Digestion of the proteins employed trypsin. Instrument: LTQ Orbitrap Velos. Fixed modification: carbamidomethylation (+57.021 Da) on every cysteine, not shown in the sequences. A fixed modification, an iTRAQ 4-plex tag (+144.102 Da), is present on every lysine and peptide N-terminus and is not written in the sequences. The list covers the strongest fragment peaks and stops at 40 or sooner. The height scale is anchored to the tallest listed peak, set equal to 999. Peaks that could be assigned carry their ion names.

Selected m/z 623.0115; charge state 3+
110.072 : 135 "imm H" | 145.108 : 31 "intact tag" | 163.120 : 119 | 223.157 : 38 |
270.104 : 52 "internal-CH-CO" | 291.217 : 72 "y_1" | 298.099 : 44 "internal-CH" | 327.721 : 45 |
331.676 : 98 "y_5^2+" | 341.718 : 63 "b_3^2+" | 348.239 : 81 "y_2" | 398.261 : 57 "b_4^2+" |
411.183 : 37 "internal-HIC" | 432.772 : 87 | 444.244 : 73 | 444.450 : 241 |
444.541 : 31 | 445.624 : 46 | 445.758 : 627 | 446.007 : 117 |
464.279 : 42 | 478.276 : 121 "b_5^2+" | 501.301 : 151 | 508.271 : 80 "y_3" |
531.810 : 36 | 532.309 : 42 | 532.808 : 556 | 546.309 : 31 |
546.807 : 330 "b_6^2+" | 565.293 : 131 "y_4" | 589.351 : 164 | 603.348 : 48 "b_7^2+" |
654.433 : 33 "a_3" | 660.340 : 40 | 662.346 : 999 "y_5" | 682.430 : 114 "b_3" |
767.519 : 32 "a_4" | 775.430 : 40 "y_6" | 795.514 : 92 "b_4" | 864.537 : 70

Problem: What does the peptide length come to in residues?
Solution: It contains 12 residues.

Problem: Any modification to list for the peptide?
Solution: The answer is no.

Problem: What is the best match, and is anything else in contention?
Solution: KQHICHIPGCGK [99%]

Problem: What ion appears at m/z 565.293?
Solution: The peak at m/z 565.293 is assigned to y_4, which represents the last 4 residues (GCGK), charge 1+.